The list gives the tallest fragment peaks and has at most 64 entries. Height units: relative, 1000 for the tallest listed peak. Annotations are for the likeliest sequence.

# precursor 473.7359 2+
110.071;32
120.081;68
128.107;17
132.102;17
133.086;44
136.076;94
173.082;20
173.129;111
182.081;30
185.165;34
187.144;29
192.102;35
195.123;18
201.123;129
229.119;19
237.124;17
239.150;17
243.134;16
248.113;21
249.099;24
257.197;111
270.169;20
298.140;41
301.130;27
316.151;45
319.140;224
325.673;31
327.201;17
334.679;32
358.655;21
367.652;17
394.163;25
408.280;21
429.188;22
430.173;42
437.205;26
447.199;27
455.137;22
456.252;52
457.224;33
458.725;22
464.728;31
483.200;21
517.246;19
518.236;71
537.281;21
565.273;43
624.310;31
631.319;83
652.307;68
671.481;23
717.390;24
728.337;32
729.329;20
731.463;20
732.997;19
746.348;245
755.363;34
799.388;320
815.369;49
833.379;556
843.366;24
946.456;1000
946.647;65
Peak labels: 833.379 y7; 746.348 y6; 319.140 y2; 201.123 b2; 173.129 a2; 136.076 Y immonium; 631.319 y5; 518.236 y4; 815.369 y7-H2O; 316.151 b3; 430.173 y3-NH3; 298.140 b3-H2O; 728.337 y6-H2O; 110.071 H immonium; 464.728 prec-H2O++; 182.081 y1; 301.130 y2-H2O; 447.199 y3; 429.188 y3-H2O; 229.119 internal-DL
Peptide: ISDLAQHY - firm, 99%
Formula: C42H63N11O14 | Mass error: +1.7 ppm | Matched intensity: 43% | Bond coverage: 7 of 7 | Species: Homo sapiens | Precursor neutral mass: 945.457 Da

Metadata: Organism of origin: Homo sapiens. Frozen tumour tissue was homogenised and lysed in CHAPS. MHC I complexes were immunoprecipitated with W6/32, eluted with acid and peptides desalted on C18 stage tips. Runs used a nanoLC Aurora 25 cm C18 column with a 106 min gradient on an Orbitrap Ascend in DDA mode. Experimental condition: material: primary tumor tissue (colon); clinical group: colorectal signet ring cell carcinoma; extract: HLA class I peptides (W6/32 immunoprecipitation). Protease: none. Note that the instrument was Orbitrap Ascend.